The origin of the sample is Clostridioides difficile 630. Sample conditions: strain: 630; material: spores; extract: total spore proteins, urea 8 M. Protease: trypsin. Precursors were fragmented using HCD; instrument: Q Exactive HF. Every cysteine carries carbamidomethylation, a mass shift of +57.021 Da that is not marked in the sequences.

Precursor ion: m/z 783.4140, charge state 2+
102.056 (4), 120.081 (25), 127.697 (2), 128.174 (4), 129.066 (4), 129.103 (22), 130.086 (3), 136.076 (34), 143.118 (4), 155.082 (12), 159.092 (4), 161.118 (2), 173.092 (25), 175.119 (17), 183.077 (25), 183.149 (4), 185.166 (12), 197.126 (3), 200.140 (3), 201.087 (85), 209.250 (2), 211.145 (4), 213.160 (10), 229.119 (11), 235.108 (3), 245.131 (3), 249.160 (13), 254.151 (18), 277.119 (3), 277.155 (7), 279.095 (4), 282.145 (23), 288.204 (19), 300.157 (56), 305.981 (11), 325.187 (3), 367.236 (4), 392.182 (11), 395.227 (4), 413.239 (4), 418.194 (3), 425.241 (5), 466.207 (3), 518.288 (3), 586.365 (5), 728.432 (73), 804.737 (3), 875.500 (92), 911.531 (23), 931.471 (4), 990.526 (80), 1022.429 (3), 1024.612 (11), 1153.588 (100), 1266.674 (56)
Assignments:
y1: 175.12
y2: 288.20
y4: 518.29
y6: 728.43
y7: 875.50
y8: 990.53
y9: 1153.59
y10: 1266.67
b2: 201.09
b3: 300.16
b4: 413.24
b2-H2O: 183.08
b3-H2O: 282.15
b4-H2O: 395.23
a1: 102.06
a2: 173.09
internal PL-CO: 183.15
internal VL-CO: 185.17
internal PL: 211.15
internal VL: 213.16
internal FP: 245.13
internal LY-CO: 249.16
internal LY: 277.16
internal YD: 279.10
internal LYD: 392.18
imm(F): 120.08
imm(Y): 136.08
Proposed peptide: EAVLYDFPLTEIR, 0.99
PTMs: none
Monoisotopic mass: 1564.8137 Da
Precursor error: -0.2 ppm
Share of listed intensity explained: 82%
Cleavages seen: 9 of 12
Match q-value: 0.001
From protein: Stage IV sporulation protein A (spoIVA, Q182W3)
Organism: Clostridioides difficile